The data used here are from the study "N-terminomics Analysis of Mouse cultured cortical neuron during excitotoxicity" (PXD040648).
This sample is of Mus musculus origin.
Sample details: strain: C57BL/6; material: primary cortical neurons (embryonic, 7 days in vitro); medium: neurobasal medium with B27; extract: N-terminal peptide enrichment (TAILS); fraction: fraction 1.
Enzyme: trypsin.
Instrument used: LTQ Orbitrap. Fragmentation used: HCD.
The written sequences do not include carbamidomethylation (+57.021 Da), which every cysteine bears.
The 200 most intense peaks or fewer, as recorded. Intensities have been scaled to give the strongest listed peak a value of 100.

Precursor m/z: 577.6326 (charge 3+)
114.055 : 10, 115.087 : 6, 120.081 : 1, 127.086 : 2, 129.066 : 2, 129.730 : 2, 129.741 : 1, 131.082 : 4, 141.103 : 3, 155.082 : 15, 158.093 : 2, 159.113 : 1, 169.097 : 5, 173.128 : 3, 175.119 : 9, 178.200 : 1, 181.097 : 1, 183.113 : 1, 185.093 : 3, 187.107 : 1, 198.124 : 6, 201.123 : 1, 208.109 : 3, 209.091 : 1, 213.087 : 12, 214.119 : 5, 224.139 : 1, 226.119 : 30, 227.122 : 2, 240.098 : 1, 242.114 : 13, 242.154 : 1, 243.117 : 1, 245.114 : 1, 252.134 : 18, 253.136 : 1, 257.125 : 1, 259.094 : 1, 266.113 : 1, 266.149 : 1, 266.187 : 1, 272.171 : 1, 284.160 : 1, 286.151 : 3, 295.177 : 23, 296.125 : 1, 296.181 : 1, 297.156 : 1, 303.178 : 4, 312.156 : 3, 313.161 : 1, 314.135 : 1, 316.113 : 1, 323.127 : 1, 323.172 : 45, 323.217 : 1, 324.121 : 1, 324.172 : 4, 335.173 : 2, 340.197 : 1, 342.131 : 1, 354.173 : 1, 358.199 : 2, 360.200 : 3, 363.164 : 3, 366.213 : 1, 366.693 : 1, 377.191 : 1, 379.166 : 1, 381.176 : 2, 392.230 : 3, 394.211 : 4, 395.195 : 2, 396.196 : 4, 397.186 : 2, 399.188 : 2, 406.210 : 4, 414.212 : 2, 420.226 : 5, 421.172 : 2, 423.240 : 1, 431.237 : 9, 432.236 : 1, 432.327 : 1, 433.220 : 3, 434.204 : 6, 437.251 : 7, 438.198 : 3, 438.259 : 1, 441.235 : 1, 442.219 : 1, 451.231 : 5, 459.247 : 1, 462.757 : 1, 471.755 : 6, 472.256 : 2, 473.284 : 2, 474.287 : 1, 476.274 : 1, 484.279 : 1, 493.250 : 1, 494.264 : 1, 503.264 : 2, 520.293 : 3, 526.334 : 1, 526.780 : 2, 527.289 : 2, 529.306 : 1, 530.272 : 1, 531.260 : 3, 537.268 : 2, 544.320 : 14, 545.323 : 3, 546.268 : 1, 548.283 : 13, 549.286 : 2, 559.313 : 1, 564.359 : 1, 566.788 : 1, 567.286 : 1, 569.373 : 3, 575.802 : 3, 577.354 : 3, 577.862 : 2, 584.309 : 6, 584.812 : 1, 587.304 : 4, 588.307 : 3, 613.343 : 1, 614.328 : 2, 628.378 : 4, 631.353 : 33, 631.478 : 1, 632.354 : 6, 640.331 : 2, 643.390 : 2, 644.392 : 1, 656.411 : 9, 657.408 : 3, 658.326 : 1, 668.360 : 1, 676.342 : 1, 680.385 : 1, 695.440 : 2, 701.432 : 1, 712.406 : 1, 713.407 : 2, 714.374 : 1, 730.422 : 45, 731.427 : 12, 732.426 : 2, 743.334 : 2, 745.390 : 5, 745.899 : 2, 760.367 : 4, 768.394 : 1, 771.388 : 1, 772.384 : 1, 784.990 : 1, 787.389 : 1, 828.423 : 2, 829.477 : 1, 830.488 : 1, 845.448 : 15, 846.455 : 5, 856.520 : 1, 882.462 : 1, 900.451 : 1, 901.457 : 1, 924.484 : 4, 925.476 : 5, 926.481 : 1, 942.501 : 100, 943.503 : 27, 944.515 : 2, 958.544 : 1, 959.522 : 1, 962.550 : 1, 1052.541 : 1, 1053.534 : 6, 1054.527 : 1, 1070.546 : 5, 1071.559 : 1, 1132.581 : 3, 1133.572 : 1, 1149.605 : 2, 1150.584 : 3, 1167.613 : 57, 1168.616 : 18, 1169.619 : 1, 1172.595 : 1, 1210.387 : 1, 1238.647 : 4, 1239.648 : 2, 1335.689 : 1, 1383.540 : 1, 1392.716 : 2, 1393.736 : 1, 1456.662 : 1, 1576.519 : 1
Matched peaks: y1 +R 175.12; y2 +Q 303.18; y3 +Q 431.24; y4 +L 544.32; y5 +S 631.35; y6 +V 730.42; y7 +D 845.45; y8 +P 942.50; y8^2+ 471.76; y10 +PQ 1167.61; y10^2+ 584.31; y11 +A 1238.65; y12^2+ +P 668.36; y13 +G 1392.72; y14^2+ +P 745.39; b1 +(ac)-A 114.06; b2 +Q 242.11; y1-17 158.09; y2-17 286.15; y3-17 414.21; y4-17 527.29; y5-18 613.34; y5-17 614.33; y6-18 712.41; y7-17 828.42; y8-18 924.48; y8-17 925.48; y9-18 1052.54; y9-17 1053.53; y9-18^2+ 526.78; y10-18 1149.61; y10-17 1150.58; y10-17^2+ 575.80; b6-18 546.27; a2 214.12; PG-28 internal 127.09; PA-28 internal 141.10; PG internal 155.08; VS-28 internal 159.11; PA internal 169.10; SL-28 internal 173.13; SL-18 internal 183.11; PD-28 internal 185.09; VS internal 187.11; QP-28 internal 198.12; SL internal 201.12; PD internal 213.09; QP internal 226.12; PGP internal 252.13; QQ internal 257.13; PAP internal 266.15; APQ internal 297.16; PDV internal 312.16; PQP internal 323.17; PAPQ internal 394.21; PDVS internal 399.19; PGPAP internal 420.23; PQPD internal 438.20; PQPDV internal 537.27; PGPAPQ internal 548.28; PDVSLQ internal 640.33; QP internal 13C 227.12; b2 13C 243.12; PGP internal 13C 253.14; PDV internal 13C 313.16; PQP internal 13C 324.17; y3 13C 432.24; y8^2+ 13C 472.26; y4 13C 545.32; PGPAPQ internal 13C 549.29; y10^2+ 13C 584.81; y5 13C 632.35; y6 13C 731.43; y6 13C2 732.43; y14^2+ 13C 745.90; y7 13C 846.46; y8-17 13C 926.48; y8 13C 943.50; y10 13C 1168.62; y10 13C2 1169.62; y11 13C 1239.65
Candidate: (ac)-AQPGPAPQPDVSLQQR
P(correct): 99%
Alternative assignments: -
PTMs: acetylation on the N-terminus; Molecular formula: C74H119N23O25; Theoretical neutral mass: 1729.8747 Da; Error: +0.7 ppm; Intensity explained: 74%; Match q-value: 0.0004; Protein's organism: Mus musculus; Stretches of unproven order: P7-Q8